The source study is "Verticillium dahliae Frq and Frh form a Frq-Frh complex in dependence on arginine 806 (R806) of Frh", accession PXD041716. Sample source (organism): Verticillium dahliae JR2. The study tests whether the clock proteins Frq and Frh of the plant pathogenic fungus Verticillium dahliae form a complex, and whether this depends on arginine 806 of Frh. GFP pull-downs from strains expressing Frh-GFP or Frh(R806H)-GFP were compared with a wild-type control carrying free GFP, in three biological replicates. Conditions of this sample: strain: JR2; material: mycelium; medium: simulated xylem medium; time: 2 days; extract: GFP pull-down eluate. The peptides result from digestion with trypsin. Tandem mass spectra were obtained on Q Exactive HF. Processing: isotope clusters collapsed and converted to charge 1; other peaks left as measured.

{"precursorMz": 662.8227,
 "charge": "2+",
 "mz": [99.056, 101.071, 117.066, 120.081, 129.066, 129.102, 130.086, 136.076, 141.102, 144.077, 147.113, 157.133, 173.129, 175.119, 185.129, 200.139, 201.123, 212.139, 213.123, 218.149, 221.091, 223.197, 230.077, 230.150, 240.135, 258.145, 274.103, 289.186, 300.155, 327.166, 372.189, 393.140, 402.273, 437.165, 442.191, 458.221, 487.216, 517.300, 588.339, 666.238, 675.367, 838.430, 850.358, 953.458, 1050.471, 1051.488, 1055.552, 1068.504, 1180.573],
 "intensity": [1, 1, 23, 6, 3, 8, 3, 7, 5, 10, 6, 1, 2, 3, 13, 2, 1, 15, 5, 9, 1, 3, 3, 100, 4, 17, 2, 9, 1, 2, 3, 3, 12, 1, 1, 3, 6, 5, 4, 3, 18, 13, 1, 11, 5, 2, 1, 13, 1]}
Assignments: 147.11 y1+ +K, 218.15 y2+ +A, 289.19 y3+ +A, 402.27 y4+ +L, 517.30 y5+ +D, 588.34 y6+ +A, 675.37 y7+ +S, 838.43 y8+ +Y, 953.46 y9+ +D, 1180.57 y11+ +LN, 258.15 b2+ +(cam)-SL, 372.19 b3+ +N, 487.22 b4+ +D, 129.10 y1-H2O+, 130.09 y1-NH3+, 200.14 y2-H2O+, 201.12 y2-NH3+, 1050.47 y10-NH3+, 240.14 b2-H2O+, 117.07 a1+, 230.15 a2+, 157.13 int(LA-CO), 185.13 int(LA), 230.08 int(ND), 274.10 int(SAD), 300.16 int(ADL), 393.14 int(NDY), 437.17 int(DYSA), 136.08 immonium Y
Sequences that fit:
#1 (cam)-SLNDYSADLAAK | very likely, 85%
Modified residues: carbamidomethylation on the N-terminus
Calculated mass: 1323.6307 Da
Intensity explained: 78%
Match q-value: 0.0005
Organism: Verticillium dahliae
Neutral mass: 1323.631 Da
Order not fixed by the main ion series: none